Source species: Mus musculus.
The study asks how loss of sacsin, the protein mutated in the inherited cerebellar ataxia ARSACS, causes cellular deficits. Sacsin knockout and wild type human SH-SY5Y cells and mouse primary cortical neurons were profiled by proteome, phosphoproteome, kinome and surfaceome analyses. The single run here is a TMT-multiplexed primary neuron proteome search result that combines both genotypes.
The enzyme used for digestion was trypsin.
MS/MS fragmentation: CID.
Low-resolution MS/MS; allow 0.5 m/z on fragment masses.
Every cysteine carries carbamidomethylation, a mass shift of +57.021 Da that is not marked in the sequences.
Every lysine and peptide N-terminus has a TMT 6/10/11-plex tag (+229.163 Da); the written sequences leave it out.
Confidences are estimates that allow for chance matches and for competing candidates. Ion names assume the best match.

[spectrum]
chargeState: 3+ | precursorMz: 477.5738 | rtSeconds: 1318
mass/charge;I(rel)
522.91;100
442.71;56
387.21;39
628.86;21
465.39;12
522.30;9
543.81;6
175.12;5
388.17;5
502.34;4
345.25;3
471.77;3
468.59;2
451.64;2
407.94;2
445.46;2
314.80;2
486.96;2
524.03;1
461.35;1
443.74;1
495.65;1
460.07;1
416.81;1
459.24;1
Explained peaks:
175.12	y1
387.21	y3
388.17	y3 iso1
465.39	b6 2+
471.77	precursor-H2O 3+
502.34	y4
522.91	b7 2+
628.86	b9 2+
Candidate: RLEGEDDPDR
Chance of being right: 98%
Modified residues: only the fixed ones
Theoretical neutral mass: 1429.7000 Da
Mass error: -0.3 ppm
Matched intensity: 67%
Source protein: Chromogranin-A (Chga, P26339)
Residues: 373-382
Taxon: Mus musculus
Order not shown by the fragments: R1-D6, P8-D9